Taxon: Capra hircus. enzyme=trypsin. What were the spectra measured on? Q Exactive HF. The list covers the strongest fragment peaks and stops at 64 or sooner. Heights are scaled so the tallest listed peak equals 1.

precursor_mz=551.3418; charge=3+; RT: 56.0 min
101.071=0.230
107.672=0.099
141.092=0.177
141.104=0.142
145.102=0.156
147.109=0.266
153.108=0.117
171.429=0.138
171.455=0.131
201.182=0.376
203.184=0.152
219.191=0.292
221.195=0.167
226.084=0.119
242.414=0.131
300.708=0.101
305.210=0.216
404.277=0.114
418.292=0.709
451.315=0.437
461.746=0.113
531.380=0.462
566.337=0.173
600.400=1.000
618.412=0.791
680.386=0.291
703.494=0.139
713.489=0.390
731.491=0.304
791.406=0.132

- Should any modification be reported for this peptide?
  Yes. Modification entry: an iTRAQ 8-plex tag on the N-terminus and an iTRAQ 8-plex tag on K9.

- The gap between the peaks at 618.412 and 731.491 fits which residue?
  gap=113.079; residue=leucine or isoleucine (L/I); residue mass=113.084

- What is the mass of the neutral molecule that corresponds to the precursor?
  Subtract 1.00728 from the m/z and multiply the result by 3: 1651.004 Da.

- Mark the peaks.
  101.071  imm Q
305.210  tag ion
418.292  b1
451.315  y1
531.380  b2
566.337  y2
600.400  b3-H2O
618.412  b3
680.386  y3
703.494  a4
713.489  b4-H2O
731.491  b4
791.406  y4-NH3

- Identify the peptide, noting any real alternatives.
  [+304.2054]-LLSLLQNDK[+304.2054], secure, 99%

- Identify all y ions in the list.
  y1, y2 and y3.

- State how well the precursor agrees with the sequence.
  We calculate m/z 551.3449, so the error is -5.7 ppm.